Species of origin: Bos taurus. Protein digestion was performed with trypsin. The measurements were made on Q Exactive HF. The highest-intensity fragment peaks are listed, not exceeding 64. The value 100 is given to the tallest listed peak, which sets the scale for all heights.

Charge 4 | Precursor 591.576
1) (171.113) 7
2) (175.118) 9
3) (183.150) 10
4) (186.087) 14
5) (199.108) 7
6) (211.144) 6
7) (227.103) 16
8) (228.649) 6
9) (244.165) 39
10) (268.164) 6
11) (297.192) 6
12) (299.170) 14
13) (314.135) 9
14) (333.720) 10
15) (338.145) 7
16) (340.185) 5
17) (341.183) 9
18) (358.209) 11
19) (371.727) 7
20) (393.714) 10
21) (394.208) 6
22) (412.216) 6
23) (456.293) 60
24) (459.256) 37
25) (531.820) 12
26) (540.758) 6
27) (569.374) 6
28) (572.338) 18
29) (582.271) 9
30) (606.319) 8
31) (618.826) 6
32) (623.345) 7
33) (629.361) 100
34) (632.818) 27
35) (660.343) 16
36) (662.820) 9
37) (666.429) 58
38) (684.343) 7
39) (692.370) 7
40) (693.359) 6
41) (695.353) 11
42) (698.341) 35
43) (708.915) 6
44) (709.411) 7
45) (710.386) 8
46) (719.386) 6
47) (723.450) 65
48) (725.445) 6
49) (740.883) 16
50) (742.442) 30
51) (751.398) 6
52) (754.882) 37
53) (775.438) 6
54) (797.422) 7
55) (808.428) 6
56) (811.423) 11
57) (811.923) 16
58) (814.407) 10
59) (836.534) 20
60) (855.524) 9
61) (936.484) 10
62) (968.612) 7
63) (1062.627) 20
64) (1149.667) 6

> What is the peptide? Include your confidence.
1. LAKEEGWLAEHMLILGITNPK (0.99)

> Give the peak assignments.
629.361 y6+, 244.165 y2+, 754.882 b13++, 459.256 y4+, 698.341 b12++, 742.442 y7+, 632.818 b11++, 572.338 y5+, 811.923 b14++ isotope, 811.423 b14++, 358.209 y3+, 814.407 b7+, 341.183 y3-NH3+, 855.524 y8+, 710.386 y13-NH3++, 171.113 LG internal, 968.612 y9+, 371.727 y7++, 338.145 AEH internal, 775.438 y14++
Likely co-fragmented peptide: NALGPGLSPELGPLPALR (3+), giving 175.118 y1+, 186.087 b2+, 299.170 b3+, 456.293 y4+, 569.374 y5+, 666.429 y6+, 723.450 y7+, 836.534 y8+, 1062.627 y10+, 1149.667 y11+